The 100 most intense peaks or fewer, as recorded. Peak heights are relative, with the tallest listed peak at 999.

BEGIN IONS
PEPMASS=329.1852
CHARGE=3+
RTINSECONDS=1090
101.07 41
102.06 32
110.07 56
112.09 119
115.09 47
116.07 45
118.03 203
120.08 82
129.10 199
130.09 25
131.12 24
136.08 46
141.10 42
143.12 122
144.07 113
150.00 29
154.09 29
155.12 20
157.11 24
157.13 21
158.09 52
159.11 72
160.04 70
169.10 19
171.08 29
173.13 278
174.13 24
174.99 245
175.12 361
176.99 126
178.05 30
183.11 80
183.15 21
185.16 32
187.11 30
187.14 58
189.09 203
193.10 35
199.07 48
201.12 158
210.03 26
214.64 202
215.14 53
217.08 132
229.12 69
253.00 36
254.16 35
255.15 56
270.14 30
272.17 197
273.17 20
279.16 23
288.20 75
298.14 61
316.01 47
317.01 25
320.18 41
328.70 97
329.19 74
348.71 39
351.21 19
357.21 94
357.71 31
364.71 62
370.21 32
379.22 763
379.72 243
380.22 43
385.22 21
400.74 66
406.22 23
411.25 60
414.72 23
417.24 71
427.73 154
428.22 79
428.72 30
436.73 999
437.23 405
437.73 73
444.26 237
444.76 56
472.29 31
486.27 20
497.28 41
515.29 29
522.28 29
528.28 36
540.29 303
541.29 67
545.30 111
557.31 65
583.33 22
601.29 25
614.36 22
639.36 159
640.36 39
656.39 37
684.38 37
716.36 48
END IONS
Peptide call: IDTVERPR [secure]
Intensity explained: 58% | Bond coverage: 7 of 7 | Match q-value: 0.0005
Ions assigned: y1 (175.12) | y2 (272.17) | y3++ (214.64) | y4 (557.31) | y4++ (279.16) | y5 (656.39) | y6++ (379.22) | y7++ (436.73) | b2 (229.12) | y1-H2O (157.11) | y1-NH3 (158.09) | y2-H2O (254.16) | y2-NH3 (255.15) | y3-NH3 (411.25) | y4-NH3 (540.29) | y5-NH3 (639.36) | y5-NH3++ (320.18) | y6-H2O++ (370.21) | y7-H2O++ (427.73) | y7-NH3++ (428.22) | a2 (201.12) | internal DT-CO (189.09) | internal DT-H2O (199.07) | internal DT (217.08) | internal VER (385.22) | internal TVER (486.27) | Imm-E (102.06) | Imm-R-NH3 (112.09) | y3++ M+1 (215.14) | y2 M+1 (273.17) | y6++ M+1 (379.72) | y6++ M+2 (380.22) | y7-NH3++ M+1 (428.72) | y7++ M+1 (437.23) | y7++ M+2 (437.73) | y4-NH3 M+1 (541.29) | y5-NH3 M+1 (640.36)

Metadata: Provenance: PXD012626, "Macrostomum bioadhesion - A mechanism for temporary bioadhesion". The analysed material came from Macrostomum lignano. Sample details: strain: DV1; material: adhesive footprints. Protease for the digest: trypsin. Instrument = Q Exactive; fragmentation = HCD.